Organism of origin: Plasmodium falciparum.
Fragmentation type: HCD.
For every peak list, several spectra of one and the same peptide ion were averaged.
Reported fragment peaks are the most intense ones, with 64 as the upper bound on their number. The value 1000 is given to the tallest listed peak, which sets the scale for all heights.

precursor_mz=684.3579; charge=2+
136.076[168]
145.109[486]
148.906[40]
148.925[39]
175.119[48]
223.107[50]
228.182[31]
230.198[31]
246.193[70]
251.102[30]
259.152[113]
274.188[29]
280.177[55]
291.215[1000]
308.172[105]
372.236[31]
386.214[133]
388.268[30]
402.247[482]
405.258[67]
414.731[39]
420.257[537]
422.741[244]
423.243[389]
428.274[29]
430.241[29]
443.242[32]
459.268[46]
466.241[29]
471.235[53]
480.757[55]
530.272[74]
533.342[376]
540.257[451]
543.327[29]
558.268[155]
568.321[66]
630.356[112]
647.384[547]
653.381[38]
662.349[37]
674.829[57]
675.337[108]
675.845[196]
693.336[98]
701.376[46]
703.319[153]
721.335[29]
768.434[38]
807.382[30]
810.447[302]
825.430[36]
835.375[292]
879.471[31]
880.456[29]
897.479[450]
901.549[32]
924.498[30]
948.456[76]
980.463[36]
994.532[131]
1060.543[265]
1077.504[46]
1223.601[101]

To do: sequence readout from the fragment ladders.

From precursor m/z 684.3579 and charge 2+, the neutral mass comes to 1366.701 Da.

For the y series, read from the C-terminus and start from water plus a proton (19.018):
y1 291.215: +272.197 = K(+144.10)
y2 420.257: +129.042 = E
y3 533.342: +113.085 = L/I
y4 647.384: +114.042 = N
y5 810.447: +163.063 = Y
y6 897.479: +87.032 = S
y7 1060.543: +163.064 = Y
Whole peptide (MH+) minus the last y ion: 307.17 = Y with the terminal +144.10

b ladder, starting at 1.007 for a proton, read from the N-terminus:
b1 308.172: +307.165 = Y with the terminal +144.10
b2 471.235: +163.063 = Y
b3 558.268: +87.033 = S
b4 721.335: +163.067 = Y
b5 835.375: +114.040 = N
b6 948.456: +113.081 = L/I
b7 1077.504: +129.048 = E
From the end of the b ladder to the whole peptide (MH+, less water): 272.19 = K(+144.10)

Spectrum assigned to (itraq4)-YYSYNIEK(itraq4) (calc. 1366.701 Da). The steps do not tell L from I, so the letters chosen there are not shown by the ladders.

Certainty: 99%
Peaks accounted for: {"136.076": "Y immonium", "145.109": "intact tag", "223.107": "int YS-CO", "251.102": "int YS", "274.188": "y1-NH3", "280.177": "a1", "291.215": "y1", "308.172": "b1", "402.247": "y2-H2O", "420.257": "y2", "443.242": "a2", "471.235": "b2", "530.272": "a3", "533.342": "y3", "540.257": "b3-H2O", "558.268": "b3", "630.356": "y4-NH3", "647.384": "y4", "675.845": "precursor-NH3^2", "693.336": "a4", "703.319": "b4-H2O", "721.335": "b4", "807.382": "a5", "810.447": "y5", "835.375": "b5", "879.471": "y6-H2O", "880.456": "y6-NH3", "897.479": "y6", "948.456": "b6", "1060.543": "y7", "1077.504": "b7"}